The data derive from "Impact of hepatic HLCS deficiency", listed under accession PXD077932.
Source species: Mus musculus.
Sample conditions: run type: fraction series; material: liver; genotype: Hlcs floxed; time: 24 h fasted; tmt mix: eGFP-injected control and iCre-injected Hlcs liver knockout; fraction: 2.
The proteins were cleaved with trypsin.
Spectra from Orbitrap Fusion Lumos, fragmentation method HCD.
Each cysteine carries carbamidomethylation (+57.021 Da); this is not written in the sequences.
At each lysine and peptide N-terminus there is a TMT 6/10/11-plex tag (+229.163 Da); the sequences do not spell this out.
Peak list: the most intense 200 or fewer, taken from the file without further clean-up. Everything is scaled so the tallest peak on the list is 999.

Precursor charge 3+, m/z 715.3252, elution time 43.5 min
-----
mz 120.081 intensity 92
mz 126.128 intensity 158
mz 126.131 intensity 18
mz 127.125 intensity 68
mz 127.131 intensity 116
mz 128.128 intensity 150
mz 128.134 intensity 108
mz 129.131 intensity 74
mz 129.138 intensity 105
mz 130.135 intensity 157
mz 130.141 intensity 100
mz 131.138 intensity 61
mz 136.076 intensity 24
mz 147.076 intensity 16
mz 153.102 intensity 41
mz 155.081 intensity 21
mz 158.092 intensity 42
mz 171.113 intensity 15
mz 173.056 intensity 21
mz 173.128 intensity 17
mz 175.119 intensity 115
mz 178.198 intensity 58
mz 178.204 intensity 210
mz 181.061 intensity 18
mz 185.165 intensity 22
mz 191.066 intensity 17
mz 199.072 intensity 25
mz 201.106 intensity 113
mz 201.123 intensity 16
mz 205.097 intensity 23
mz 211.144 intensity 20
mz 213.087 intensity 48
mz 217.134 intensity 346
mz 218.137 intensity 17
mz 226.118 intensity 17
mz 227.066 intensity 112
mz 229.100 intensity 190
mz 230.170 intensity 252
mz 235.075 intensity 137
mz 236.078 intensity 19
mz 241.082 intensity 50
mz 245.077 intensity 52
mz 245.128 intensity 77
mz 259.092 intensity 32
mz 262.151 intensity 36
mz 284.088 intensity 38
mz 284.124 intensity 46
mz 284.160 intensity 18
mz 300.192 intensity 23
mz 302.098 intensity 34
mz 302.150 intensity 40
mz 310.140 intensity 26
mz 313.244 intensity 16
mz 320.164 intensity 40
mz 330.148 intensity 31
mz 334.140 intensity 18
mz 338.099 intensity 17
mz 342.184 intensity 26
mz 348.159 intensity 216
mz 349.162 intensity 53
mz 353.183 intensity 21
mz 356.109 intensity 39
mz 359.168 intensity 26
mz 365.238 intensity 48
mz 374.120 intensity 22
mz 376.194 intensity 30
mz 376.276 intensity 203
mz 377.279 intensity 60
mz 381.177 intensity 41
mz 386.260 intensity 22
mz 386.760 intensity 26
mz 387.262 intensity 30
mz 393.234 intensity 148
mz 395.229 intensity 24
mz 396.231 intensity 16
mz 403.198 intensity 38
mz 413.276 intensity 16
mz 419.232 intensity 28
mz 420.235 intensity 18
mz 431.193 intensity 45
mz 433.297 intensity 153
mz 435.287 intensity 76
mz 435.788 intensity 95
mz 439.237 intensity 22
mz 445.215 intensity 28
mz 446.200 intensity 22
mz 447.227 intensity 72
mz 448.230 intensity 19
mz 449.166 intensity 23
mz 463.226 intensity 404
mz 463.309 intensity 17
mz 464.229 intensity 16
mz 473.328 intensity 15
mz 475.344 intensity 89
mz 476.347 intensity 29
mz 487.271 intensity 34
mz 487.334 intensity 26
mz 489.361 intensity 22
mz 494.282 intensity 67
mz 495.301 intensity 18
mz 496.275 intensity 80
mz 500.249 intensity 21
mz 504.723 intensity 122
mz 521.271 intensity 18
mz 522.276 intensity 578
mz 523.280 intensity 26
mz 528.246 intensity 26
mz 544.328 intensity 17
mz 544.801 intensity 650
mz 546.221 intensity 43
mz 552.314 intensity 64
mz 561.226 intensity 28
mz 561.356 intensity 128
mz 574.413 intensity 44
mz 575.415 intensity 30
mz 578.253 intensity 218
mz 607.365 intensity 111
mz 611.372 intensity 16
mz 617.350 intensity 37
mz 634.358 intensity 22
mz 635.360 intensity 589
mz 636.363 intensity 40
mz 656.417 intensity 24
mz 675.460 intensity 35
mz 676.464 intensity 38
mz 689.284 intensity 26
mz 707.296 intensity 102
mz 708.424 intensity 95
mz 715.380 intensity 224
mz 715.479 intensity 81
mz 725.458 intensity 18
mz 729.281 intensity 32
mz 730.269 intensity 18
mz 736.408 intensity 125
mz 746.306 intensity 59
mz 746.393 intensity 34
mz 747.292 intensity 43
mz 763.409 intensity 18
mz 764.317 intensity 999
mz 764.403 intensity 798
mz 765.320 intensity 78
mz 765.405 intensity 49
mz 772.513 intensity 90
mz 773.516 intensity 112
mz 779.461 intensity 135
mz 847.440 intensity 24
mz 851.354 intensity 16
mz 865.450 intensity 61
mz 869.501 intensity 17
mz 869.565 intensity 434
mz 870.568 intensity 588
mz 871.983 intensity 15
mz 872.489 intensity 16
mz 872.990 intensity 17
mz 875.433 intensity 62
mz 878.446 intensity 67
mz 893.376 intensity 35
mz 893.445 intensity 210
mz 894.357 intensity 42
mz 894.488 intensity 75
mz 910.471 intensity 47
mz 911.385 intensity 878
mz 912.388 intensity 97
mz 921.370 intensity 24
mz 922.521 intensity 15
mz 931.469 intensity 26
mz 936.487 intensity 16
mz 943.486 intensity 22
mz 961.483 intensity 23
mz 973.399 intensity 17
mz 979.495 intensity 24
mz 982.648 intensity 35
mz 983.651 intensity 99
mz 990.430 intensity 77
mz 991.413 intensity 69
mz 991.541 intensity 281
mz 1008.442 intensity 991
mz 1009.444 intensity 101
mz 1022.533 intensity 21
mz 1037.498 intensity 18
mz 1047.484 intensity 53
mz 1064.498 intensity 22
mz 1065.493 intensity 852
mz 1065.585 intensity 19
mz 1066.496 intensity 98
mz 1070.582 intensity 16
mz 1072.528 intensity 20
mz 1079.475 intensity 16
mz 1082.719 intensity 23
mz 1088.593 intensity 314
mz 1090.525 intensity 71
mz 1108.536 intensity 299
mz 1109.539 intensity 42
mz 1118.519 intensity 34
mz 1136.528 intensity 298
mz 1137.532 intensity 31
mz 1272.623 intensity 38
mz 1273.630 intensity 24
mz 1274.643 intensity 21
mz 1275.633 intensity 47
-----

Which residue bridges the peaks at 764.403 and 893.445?
The gap amounts to 129.042; the matching residue is glutamate (E) at residue mass 129.043.

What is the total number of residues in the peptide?
Peptide length = 17 residues.

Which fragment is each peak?
175.119 (y1), 262.151 (y2), 376.194 (y3), 463.226 (y4), 578.253 (y5), 707.296 (y6), 764.317 (y7), 911.385 (y8), 1008.442 (y9), 504.723 (y9^2+), 1079.475 (y10), 393.234 (b1), 522.276 (b2), 635.360 (b3), 764.403 (b4), 893.445 (b5), 1065.493 (b7), 1136.528 (b8), 158.092 (y1-NH3), 359.168 (y3-NH3), 445.215 (y4-H2O), 446.200 (y4-NH3), 561.226 (y5-NH3), 689.284 (y6-H2O), 746.306 (y7-H2O), 747.292 (y7-NH3), 893.376 (y8-H2O), 894.357 (y8-NH3), 990.430 (y9-H2O), 991.413 (y9-NH3), 617.350 (b3-H2O), 746.393 (b4-H2O), 875.433 (b5-H2O), 1047.484 (b7-H2O), 1118.519 (b8-H2O), 365.238 (a1), 494.282 (a2), 607.365 (a3), 736.408 (a4), 865.450 (a5), 1037.498 (a7), 1108.536 (a8), 173.056 (int. DG), 205.097 (int. FG), 217.134 (int. PF-CO), 226.118 (int. GAP), 227.066 (int. ED-H2O), 241.082 (int. EE-H2O), 245.077 (int. ED), 245.128 (int. PF), 259.092 (int. EE), 284.088 (int. EDG-H2O), 302.098 (int. EDG), 302.150 (int. PFG), 334.140 (int. FGE), 356.109 (int. EED-H2O), 374.120 (int. EED), 431.193 (int. PFGE), 449.166 (int. FGED), 546.221 (int. PFGED), 120.081 (immonium F), 136.076 (immonium Y), 230.170 (intact tag), 126.128 (reporter), 126.131 (reporter), 127.125 (reporter), 127.131 (reporter), 128.128 (reporter), 128.134 (reporter), 129.131 (reporter), 129.138 (reporter), 130.135 (reporter), 130.141 (reporter), 131.138 (reporter), 218.137 (int. PF-CO 13C), 464.229 (y4 13C), 523.280 (b2 13C), 636.363 (b3 13C), 765.320 (y7 13C), 765.405 (b4 13C), 912.388 (y8 13C), 1009.444 (y9 13C), 1066.496 (b7 13C), 1109.539 (a8 13C), 1137.532 (b8 13C)

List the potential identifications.
YELEEDGAPFGEDSNSR
Confidence in the match: 0.99

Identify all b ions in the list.
b1, b2, b3, b4, b5, b7 and b8.

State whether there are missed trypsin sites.
Missed sites: 0.

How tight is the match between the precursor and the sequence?
The theoretical m/z is 715.3254, which gives an error of -0.3 ppm.